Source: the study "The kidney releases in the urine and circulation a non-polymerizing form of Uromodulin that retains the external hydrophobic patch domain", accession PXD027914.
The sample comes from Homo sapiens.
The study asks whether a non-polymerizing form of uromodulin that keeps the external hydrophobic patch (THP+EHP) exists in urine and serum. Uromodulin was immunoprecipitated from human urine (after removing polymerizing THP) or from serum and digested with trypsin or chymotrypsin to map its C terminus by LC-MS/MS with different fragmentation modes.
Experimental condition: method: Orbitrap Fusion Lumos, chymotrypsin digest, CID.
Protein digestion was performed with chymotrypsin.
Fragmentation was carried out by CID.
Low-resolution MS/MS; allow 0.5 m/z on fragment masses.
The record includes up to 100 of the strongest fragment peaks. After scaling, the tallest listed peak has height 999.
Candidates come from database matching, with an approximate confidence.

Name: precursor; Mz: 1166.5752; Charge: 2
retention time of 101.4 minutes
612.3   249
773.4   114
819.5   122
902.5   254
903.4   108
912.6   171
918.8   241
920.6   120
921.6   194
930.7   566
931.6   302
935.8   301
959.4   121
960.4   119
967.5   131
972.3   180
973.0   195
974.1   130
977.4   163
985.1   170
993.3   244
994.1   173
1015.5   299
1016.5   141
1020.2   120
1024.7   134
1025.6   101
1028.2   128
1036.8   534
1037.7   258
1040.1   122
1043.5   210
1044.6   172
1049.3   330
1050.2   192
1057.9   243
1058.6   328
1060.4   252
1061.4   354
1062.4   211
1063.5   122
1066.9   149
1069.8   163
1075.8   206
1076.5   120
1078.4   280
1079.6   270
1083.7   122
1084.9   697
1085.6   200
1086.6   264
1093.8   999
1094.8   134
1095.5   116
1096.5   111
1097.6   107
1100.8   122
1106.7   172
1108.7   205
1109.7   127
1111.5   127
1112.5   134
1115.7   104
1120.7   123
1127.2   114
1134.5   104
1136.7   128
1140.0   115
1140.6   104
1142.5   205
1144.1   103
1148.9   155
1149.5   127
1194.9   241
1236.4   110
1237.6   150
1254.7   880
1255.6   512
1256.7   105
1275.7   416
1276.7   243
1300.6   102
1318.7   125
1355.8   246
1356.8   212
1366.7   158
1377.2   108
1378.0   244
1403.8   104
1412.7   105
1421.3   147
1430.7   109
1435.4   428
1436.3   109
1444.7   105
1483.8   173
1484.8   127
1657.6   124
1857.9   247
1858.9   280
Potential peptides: {"LFSDGNSQGATPAAIEKAVQEAQ": 0.99}
PTMs: none; Calculated mass: 2331.1343 Da; Mass error: +0.7 ppm; Explained intensity: 36%; Protein match: Collagen alpha-1(VI) chain (COL6A1, P12109); Location: 941-963; Order taken from the database: L1-F2, S3-D4, G5-Q8, G9-A10, P12-A13, K17-V19, Q20-A22
Ions assigned: [(773.4, "y7"), (902.5, "y8"), (903.4, "y8 isotope"), (935.8, "y19²⁺"), (959.4, "b10-H2O"), (977.4, "b10"), (1015.5, "y9"), (1016.5, "y9 isotope"), (1036.8, "y21²⁺"), (1060.4, "b11-H2O"), (1061.4, "b11-NH3"), (1062.4, "b11-NH3 isotope"), (1078.4, "b11"), (1086.6, "y10"), (1093.8, "b22²⁺"), (1140.6, "y11-NH3"), (1254.7, "y12"), (1255.6, "y12 isotope"), (1300.6, "b14-NH3"), (1355.8, "y13"), (1356.8, "y13 isotope"), (1412.7, "b15-H2O"), (1430.7, "b15"), (1483.8, "y15"), (1484.8, "y15 isotope"), (1857.9, "b19"), (1858.9, "b19 isotope")]